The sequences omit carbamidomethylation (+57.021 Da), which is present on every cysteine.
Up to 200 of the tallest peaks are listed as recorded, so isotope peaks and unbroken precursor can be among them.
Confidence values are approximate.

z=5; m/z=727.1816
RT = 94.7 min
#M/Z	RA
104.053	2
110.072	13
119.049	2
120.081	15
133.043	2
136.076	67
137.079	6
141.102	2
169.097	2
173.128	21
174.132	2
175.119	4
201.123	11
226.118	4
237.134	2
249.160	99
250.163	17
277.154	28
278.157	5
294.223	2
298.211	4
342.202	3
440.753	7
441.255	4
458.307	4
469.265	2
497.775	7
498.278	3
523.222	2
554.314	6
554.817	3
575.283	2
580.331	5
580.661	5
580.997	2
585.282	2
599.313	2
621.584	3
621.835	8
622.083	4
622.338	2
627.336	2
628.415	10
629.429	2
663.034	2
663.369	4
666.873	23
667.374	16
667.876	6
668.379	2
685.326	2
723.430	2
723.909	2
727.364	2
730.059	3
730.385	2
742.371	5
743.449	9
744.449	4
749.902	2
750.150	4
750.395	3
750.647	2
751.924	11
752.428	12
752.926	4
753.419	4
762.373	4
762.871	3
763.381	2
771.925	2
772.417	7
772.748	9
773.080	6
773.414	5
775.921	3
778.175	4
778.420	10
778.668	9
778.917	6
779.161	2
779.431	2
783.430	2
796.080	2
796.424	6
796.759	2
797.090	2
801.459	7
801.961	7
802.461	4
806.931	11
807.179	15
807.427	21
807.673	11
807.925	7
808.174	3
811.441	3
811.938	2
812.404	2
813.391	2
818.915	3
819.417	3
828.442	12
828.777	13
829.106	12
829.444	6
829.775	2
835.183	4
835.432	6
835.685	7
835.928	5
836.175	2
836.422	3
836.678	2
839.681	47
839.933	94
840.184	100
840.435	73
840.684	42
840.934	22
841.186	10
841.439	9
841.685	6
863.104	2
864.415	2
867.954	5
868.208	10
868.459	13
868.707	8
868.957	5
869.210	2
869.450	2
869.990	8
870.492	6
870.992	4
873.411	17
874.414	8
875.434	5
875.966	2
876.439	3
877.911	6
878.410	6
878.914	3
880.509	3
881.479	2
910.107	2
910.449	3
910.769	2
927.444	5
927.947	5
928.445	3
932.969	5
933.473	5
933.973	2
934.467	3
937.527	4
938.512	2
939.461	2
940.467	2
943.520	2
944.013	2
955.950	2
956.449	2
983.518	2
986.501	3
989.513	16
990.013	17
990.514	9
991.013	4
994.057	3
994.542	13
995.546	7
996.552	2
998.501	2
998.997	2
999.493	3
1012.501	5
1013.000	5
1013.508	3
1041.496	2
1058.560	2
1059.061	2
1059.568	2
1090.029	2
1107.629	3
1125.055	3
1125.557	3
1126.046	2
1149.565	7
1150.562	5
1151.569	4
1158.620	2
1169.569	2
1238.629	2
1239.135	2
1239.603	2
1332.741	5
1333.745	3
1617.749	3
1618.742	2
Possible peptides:
1. YIMDLERLDPAGAAETFHVGLPGALGGHDGLGLLR [confident]
Elemental formula: C162H255N45O48S | Calculated monoisotopic mass: 3630.8617 Da | Precursor error: +2.7 ppm | Matched intensity: 39% | Bond coverage: 20 of 34 | Source protein: Tyrosine-protein kinase JAK3 (JAK3, P52333) | Protein positions: 238-272 | Protein's organism: Homo sapiens | Measured neutral mass: 3630.872 Da | Order not shown by the fragments: Y1-I2, M3-D4, L5-D9, G12-A14, G20-L21, P22-A24, G30-L31, G32-L34
What each peak is:
ion	m/z
M immonium	104.05
H immonium	110.07
F immonium	120.08
Y immonium	136.08
Y immonium isotope	137.08
internal PA-CO	141.10
internal PA	169.10
y1	175.12
internal PAG	226.12
internal HV	237.13
a2	249.16
a2 isotope	250.16
b2	277.15
b2 isotope	278.16
y8++	440.75
y8++ isotope	441.26
y4	458.31
y9++	469.27
y10++	497.78
y10++ isotope	498.28
b4	523.22
y11++	554.31
y11++ isotope	554.82
b9++	575.28
y18+++	580.33
y18+++ isotope	580.66
y18+++ 2nd isotope	581.00
y6	628.42
y20+++	663.03
y20+++ isotope	663.37
y14++	666.87
y14++ isotope	667.37
y14++ 2nd isotope	667.88
y14++ 3rd isotope	668.38
y7	743.45
y7 isotope	744.45
y16++	751.92
y16++ isotope	752.43
y16++ 2nd isotope	752.93
y24+++	772.42
y24+++ isotope	772.75
y24+++ 2nd isotope	773.08
y24+++ 3rd isotope	773.41
y25+++	796.08
y17++	801.46
y17++ isotope	801.96
y17++ 2nd isotope	802.46
y26+++	828.44
y26+++ isotope	828.78
y26+++ 2nd isotope	829.11
y26+++ 3rd isotope	829.44
y18++	869.99
y18++ isotope	870.49
y18++ 2nd isotope	870.99
y8	880.51
y9	937.53
y19++	943.52
y19++ isotope	944.01
y20++	994.06
y10	994.54
y10 isotope	995.55
y10 2nd isotope	996.55
y21++	1058.56
y21++ isotope	1059.06
y21++ 2nd isotope	1059.57
y11	1107.63
b9	1149.57
b9 isotope	1150.56
b9 2nd isotope	1151.57
y14	1332.74
y14 isotope	1333.75

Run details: Biological source: Homo sapiens. Sample details: extract: whole proteome; method: triplex SILAC (light/medium/heavy), basic reversed-phase fractionation, Q Exactive; silac mix: light DMSO, medium lenalidomide 1 uM, heavy lenalidomide 10 uM; fraction: 03. The digest was prepared with trypsin. Fragmentation: HCD.